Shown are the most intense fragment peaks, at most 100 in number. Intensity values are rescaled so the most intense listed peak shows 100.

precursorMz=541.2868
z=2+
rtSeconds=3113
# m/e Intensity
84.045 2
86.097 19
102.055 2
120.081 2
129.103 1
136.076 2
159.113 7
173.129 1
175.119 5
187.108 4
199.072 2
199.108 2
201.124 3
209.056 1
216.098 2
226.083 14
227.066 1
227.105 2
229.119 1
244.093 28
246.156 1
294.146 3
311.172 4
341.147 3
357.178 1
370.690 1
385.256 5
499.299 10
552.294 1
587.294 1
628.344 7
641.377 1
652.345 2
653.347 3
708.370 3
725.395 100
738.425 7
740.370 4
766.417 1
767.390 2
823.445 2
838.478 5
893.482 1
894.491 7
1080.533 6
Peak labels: 84.045 -> imm. E-H2O, 86.097 -> imm. L/I, 102.055 -> a1+, 175.119 -> y1+, 199.108 -> int. PE-CO, 216.098 -> a2+, 226.083 -> b2-H2O+, 227.066 -> b2-NH3+, 227.105 -> int. PE, 244.093 -> b2+, 341.147 -> int. PEN, 357.178 -> b3+, 385.256 -> y3+, 499.299 -> y4+, 628.344 -> y5+, 708.370 -> y6-NH3+, 725.395 -> y6+, 838.478 -> y7+
Best hit: ENIPENPLR (0.99)
Calculated monoisotopic mass: 1080.5564 Da; Error: +2.5 ppm; Protein's organism: Homo sapiens; Order not fixed by the main ion series: E1-N2, P7-L8

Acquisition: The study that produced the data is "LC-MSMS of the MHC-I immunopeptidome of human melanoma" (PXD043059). Sample origin: Homo sapiens. Sample conditions: extract: MHC class I immunoprecipitated peptides. No protease step here; the peptides were measured undigested. The peptides were measured on orbitrap.